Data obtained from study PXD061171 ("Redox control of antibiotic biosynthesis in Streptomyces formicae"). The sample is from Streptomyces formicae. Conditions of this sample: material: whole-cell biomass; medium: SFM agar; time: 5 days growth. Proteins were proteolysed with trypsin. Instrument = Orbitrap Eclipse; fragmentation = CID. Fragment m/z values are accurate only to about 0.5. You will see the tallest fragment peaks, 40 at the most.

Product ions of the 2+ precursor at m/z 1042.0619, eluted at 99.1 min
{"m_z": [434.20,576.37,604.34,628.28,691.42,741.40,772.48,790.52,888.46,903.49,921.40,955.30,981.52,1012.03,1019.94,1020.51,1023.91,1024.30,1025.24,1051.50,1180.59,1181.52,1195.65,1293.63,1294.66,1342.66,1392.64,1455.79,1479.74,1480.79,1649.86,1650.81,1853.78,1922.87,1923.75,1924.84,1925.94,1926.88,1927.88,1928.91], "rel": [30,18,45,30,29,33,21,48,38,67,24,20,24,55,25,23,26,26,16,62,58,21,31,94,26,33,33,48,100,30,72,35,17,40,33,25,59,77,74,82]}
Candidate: (tmtpro)-EGLSVLEYFISTHGAR (prob. 99%)
Mods: a TMTpro tag on the N-terminus
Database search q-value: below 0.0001
Observed mass: 2082.109 Da
Residues the ladder does not order: G2-L3, S11-A15
Assignments: 434.20 b1; 576.37 a3; 604.34 b3; 628.28 y6; 691.42 b4; 741.40 y7; 772.48 b5-H2O; 790.52 b5; 888.46 y8; 903.49 b6; 955.30 b15++; 1051.50 y9; 1180.59 y10; 1181.52 y10 M+1; 1195.65 b8; 1293.63 y11; 1294.66 y11 M+1; 1342.66 b9; 1392.64 y12; 1455.79 b10; 1479.74 y13; 1480.79 y13 M+1; 1649.86 y15; 1650.81 y15 M+1